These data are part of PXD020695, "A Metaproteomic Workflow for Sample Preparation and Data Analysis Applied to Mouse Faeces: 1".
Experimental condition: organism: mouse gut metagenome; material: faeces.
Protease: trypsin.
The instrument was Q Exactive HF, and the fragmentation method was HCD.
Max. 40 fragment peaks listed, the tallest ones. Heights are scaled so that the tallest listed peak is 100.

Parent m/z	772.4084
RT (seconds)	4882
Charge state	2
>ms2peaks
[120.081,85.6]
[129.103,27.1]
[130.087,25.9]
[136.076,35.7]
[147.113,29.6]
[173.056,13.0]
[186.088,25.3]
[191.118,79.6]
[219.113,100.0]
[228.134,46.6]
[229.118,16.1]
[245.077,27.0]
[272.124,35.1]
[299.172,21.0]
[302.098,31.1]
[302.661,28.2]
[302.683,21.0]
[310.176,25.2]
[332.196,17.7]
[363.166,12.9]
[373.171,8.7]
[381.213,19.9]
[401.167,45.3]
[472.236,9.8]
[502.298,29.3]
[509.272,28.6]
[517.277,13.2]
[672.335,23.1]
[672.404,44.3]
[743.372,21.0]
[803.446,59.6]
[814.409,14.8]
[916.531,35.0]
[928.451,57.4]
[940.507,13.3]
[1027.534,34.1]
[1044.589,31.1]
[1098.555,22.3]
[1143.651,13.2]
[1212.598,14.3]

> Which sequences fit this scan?
AFLNAVNAAYQAYK
Confidence in the match: 0.90
Also possible: none

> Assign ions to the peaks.
147.113: y1
310.176: y2
381.213: y3
509.272: y4
672.335: y5
743.372: y6
814.409: y7
928.451: y8
1098.555: y10
1212.598: y11
219.113: b2
332.196: b3
517.277: b5
129.103: y1-H2O
130.087: y1-NH3
191.118: a2
186.088: int NA
228.134: int LN
299.172: int LNA
363.166: int AYQ
120.081: immonium F
136.076: immonium Y

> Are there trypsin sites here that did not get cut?
None present.

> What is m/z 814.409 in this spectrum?
The annotation at m/z 814.409 is y7, which stands for the last 7 residues (AAYQAYK), charge 1+.